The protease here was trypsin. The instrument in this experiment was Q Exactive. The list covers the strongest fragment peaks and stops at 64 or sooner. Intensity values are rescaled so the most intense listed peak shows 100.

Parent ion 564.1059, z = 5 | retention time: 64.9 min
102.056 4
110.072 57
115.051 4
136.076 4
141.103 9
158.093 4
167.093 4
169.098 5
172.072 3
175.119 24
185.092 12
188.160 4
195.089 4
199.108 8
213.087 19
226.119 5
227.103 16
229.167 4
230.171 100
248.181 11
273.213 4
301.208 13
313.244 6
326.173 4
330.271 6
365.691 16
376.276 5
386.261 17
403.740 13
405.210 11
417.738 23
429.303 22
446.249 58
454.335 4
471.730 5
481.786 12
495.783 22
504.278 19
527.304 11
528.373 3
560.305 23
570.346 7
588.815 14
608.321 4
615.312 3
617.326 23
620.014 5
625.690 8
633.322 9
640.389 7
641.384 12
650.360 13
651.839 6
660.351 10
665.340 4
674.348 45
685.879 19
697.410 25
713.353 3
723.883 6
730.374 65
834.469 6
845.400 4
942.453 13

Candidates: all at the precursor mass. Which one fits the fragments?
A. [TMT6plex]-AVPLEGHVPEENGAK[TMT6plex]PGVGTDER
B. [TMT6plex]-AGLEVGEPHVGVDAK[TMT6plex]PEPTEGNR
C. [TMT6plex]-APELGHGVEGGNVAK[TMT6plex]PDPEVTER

Best fit: C
Matching the b and y ions to the spectrum gives 3 for A, 3 for B and 25 for C.

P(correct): 99%
Marked peaks: 102.06 = immonium E, 110.07 = immonium H, 115.05 = internal GG, 158.09 = y1-NH3, 167.09 = internal GH-CO, 172.07 = internal GN, 175.12 = y1, 185.09 = internal PD-CO, 195.09 = internal GH, 199.11 = internal PE-CO, 213.09 = internal PD, 227.10 = internal PE, 230.17 = intact tag, 273.21 = a1, 301.21 = b1, 326.17 = internal PEV, 365.69 = y6++, 405.21 = y3, 417.74 = b6++, 429.30 = internal AK[TMT6plex], 446.25 = b7++, 471.73 = y8++, 495.78 = b8++, 504.28 = y4, 527.30 = b3, 528.37 = internal VAK[TMT6plex], 560.31 = b9++, 570.35 = internal K[TMT6plex]PD, 588.82 = b10++, 608.32 = b11-H2O++, 615.31 = y5-H2O, 617.33 = b11++, 625.69 = b15+++, 633.32 = y5, 640.39 = b4, 641.38 = internal AK[TMT6plex]PD, 650.36 = y9++, 665.34 = b12-H2O++, 674.35 = b12++, 685.88 = y10++, 697.41 = b5, 713.35 = y6-NH3, 723.88 = b13++, 730.37 = y6, 834.47 = b6, 845.40 = y7, 942.45 = y8